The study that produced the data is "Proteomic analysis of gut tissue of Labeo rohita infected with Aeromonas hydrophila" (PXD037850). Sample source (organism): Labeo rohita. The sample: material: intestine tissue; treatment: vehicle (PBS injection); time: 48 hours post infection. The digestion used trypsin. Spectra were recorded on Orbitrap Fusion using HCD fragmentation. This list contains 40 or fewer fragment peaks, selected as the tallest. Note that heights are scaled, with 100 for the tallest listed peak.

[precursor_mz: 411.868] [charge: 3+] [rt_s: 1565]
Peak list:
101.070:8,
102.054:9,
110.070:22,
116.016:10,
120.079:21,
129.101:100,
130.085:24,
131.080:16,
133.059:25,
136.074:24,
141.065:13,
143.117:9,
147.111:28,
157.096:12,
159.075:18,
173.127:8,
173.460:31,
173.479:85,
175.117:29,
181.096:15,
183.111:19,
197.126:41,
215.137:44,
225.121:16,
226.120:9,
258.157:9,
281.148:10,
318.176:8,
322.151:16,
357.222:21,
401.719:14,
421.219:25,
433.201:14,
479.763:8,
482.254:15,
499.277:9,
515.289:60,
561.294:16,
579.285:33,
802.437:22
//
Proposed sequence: DC[+57.0215]GVGAIKDGNK
Confidence: almost certain
Elemental formula: C49H84N16O19S | Calculated mass: 1232.5819 Da | Share of listed intensity explained: 29% | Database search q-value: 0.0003
Annotated peaks:
y1-H2O 129.101
y1 147.111
y1-NH3 130.085
y8 802.437
y2++ 131.080
y5 561.294
y4 433.201
y8++ 401.719
y5++ 281.148
y10++ 479.763
y3 318.176